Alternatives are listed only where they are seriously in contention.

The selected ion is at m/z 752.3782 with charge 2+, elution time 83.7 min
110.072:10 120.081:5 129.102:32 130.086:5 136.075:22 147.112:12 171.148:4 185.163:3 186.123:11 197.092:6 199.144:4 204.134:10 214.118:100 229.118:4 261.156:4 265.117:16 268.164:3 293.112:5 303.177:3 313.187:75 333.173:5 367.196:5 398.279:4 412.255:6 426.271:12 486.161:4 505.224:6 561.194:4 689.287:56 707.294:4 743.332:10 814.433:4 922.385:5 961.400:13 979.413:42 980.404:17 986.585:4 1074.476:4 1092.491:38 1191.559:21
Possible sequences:
#1 VNVVLGSQW[Oxidation]GDEGK (90%)
Elemental formula: C65H102N18O23 | Calculated mass: 1502.7365 Da | Precursor mass error: +3.5 ppm | Bond coverage: 10 of 13 | Taxon: Saccharomyces cerevisiae | Residues whose order the peaks leave open: V1-N2, S7-Q8, G10-D11
What each peak is: 129.10 = y1-H2O, 130.09 = y1-NH3, 147.11 = y1, 171.15 = int VV-CO, 186.12 = a2, 197.09 = b2-NH3, 199.14 = int VV, 204.13 = y2, 214.12 = b2, 313.19 = b3, 333.17 = y3, 412.26 = b4, 426.27 = int NVVL, 505.22 = y5, 689.29 = y6-H2O, 707.29 = y6, 922.39 = y8, 961.40 = y9-H2O, 979.41 = y9, 1074.48 = y10-H2O, 1092.49 = y10, 1191.56 = y11

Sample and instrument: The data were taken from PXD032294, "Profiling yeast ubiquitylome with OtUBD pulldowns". Sample species: Saccharomyces cerevisiae. Protease: trypsin. Measured on Q Exactive.